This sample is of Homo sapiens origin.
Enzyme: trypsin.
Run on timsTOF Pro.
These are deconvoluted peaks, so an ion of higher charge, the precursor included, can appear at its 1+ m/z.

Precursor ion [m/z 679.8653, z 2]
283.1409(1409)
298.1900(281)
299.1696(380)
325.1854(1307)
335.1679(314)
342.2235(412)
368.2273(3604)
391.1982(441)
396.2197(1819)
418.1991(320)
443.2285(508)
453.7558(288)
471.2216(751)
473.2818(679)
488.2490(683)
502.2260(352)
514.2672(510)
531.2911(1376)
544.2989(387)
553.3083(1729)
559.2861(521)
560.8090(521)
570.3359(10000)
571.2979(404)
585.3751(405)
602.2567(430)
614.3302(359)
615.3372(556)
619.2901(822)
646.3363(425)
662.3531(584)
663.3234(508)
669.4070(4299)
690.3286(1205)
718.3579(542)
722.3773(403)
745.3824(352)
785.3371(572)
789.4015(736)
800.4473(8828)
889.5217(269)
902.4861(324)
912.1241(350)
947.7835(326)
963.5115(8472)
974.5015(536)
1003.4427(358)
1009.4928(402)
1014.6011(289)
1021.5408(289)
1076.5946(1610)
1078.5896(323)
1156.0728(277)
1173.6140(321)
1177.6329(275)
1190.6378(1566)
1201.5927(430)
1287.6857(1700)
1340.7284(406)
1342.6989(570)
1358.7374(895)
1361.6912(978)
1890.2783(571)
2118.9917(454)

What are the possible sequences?
- APNLYMVPQGIR	0.99

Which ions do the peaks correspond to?
283.14	b3
299.17	internal QGI
325.19	internal PNL
368.23	a4
391.20	internal NLY
396.22	b4
473.28	y4
488.25	internal PNLY
531.29	a5
553.31	y5-NH3
559.29	b5
570.34	y5
619.29	internal PNLYM
669.41	y6
690.33	b6
718.36	internal PNLYMV
789.40	b7
800.45	y7
963.51	y8
1076.59	y9
1173.61	y10-NH3
1190.64	y10
1287.69	y11

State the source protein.
Myoferlin (MYOF, Q9NZM1), residues 1287 to 1298.

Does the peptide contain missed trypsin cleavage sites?
None.